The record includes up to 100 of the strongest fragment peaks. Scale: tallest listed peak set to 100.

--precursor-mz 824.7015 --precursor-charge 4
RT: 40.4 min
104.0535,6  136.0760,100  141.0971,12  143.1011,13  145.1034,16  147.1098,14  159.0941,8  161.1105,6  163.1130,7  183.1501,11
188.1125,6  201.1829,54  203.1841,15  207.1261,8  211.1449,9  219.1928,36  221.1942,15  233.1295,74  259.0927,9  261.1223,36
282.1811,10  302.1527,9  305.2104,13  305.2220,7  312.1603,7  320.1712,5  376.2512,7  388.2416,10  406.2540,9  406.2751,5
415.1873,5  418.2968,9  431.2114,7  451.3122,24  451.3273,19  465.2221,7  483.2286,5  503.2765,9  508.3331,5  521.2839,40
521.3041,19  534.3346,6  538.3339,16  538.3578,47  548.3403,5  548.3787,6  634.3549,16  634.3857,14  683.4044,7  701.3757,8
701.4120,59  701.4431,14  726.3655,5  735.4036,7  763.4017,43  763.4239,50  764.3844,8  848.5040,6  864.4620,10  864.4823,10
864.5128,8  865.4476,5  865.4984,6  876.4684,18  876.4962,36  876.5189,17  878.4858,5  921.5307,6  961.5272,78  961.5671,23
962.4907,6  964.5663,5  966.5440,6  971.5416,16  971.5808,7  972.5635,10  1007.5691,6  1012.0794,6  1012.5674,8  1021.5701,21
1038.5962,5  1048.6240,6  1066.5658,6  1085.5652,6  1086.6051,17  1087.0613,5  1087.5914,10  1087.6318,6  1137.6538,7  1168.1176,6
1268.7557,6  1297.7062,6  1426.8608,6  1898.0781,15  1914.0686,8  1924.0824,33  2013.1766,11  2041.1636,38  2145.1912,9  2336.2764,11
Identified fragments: 136.08 (immonium Y); 961.53 (y5); 701.41 (y3); 763.42 (b4); 538.36 (y2); 521.28 (b2); 2041.16 (b16); 876.50 (b5); 1924.08 (b15-H2O); 451.31 (y1); 1086.61 (b17^2+); 971.54 (b15^2+); 305.21 (tag ion); 864.48 (y4); 282.18 (int PIA); 503.28 (b2-H2O); 406.25 (b1); 1012.57 (b16-NH3^2+); 683.40 (y3-H2O); 104.05 (immonium M); 1168.12 (b18^2+); 1426.86 (b10); 848.50 (a5); 1012.08 (b16-H2O^2+)
Putative peptide: (+304.21)-TDLEIPIAIRPTSETVMYPYYSK(+304.21)
ID confidence: 0.99
Alternative assignments: nothing close
Error: +3.0 ppm; Explained intensity: 41%; Measured neutral mass: 3294.777 Da

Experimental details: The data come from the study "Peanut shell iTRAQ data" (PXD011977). Organism(s): Arachis hypogaea. Experimental condition: run type: fraction series; material: shell; extract: high-pH reversed-phase peptide fraction; itraq channels: mixed treatment conditions. The digest was prepared with trypsin. The spectra were recorded on TripleTOF 5600.